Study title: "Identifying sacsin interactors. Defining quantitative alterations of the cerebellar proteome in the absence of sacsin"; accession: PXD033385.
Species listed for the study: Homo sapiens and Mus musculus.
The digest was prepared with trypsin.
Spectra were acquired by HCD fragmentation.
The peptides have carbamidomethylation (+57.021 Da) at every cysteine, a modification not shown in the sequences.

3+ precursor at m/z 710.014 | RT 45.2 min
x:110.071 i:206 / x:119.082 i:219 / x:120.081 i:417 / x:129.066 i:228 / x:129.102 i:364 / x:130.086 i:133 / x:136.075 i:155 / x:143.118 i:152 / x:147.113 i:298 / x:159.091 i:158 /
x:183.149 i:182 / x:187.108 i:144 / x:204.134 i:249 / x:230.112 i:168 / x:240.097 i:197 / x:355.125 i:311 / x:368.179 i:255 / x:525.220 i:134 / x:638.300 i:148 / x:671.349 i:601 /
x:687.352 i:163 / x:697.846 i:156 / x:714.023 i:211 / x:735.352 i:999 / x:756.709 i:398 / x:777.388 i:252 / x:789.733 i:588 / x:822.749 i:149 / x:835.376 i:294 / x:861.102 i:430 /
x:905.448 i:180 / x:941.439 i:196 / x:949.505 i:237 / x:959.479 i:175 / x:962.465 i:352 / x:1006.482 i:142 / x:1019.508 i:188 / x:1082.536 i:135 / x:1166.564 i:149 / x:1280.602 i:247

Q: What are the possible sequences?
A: IDRYTQQGFGNLPICM(ox)AK (secure)

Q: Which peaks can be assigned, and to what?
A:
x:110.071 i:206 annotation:n/a / x:119.082 i:219 annotation:n/a / x:120.081 i:417 annotation:imm F / x:129.066 i:228 annotation:n/a / x:129.102 i:364 annotation:y1-18 / x:130.086 i:133 annotation:y1-17 / x:136.075 i:155 annotation:imm Y / x:143.118 i:152 annotation:n/a / x:147.113 i:298 annotation:y1 / x:159.091 i:158 annotation:n/a /
x:183.149 i:182 annotation:n/a / x:187.108 i:144 annotation:n/a / x:204.134 i:249 annotation:n/a / x:230.112 i:168 annotation:n/a / x:240.097 i:197 annotation:n/a / x:355.125 i:311 annotation:n/a / x:368.179 i:255 annotation:y6(2+) / x:525.220 i:134 annotation:y4 / x:638.300 i:148 annotation:y5 / x:671.349 i:601 annotation:n/a /
x:687.352 i:163 annotation:n/a / x:697.846 i:156 annotation:n/a / x:714.023 i:211 annotation:n/a / x:735.352 i:999 annotation:y6 / x:756.709 i:398 annotation:n/a / x:777.388 i:252 annotation:b6 / x:789.733 i:588 annotation:n/a / x:822.749 i:149 annotation:n/a / x:835.376 i:294 annotation:n/a / x:861.102 i:430 annotation:n/a /
x:905.448 i:180 annotation:b7 / x:941.439 i:196 annotation:n/a / x:949.505 i:237 annotation:n/a / x:959.479 i:175 annotation:n/a / x:962.465 i:352 annotation:b8 / x:1006.482 i:142 annotation:n/a / x:1019.508 i:188 annotation:y9 / x:1082.536 i:135 annotation:n/a / x:1166.564 i:149 annotation:b10 / x:1280.602 i:247 annotation:b11

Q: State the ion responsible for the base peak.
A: The signal at m/z 735.352 is annotated y6: the last 6 residues (PICMAK), charge 1+.

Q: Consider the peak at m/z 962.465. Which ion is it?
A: The m/z 962.465 peak is b8, meaning the first 8 residues (IDRYTQQG), charge 1+.

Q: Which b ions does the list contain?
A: b6, b7, b8, b10 and b11.